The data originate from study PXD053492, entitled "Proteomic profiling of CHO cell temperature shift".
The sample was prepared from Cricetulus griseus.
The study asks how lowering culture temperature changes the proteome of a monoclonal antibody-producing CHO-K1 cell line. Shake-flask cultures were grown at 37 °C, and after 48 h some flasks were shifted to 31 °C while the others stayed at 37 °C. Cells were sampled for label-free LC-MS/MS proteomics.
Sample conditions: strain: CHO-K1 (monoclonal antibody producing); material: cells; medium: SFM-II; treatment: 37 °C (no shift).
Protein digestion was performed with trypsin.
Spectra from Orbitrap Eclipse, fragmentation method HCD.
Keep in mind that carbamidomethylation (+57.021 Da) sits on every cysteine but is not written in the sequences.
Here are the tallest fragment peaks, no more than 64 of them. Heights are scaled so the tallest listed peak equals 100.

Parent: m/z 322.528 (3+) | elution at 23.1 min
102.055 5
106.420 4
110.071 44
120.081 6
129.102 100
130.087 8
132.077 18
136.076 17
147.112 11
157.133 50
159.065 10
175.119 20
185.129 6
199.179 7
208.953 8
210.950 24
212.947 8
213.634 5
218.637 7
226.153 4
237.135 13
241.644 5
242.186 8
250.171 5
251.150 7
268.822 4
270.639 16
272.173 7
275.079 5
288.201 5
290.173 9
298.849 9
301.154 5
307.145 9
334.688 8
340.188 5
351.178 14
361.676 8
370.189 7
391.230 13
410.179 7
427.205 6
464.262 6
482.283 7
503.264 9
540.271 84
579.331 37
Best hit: ALLKPHMR (highly likely)
PTMs: none; Theoretical neutral mass: 964.5640 Da; Observed mass: 964.562 Da
Labelled peaks: y4 (540.27), a2 (157.13), imm. H (110.07), y1 (175.12), y4++ (270.64), y6++ (391.23), y7+++ (298.85), y5++ (334.69), b2 (185.13)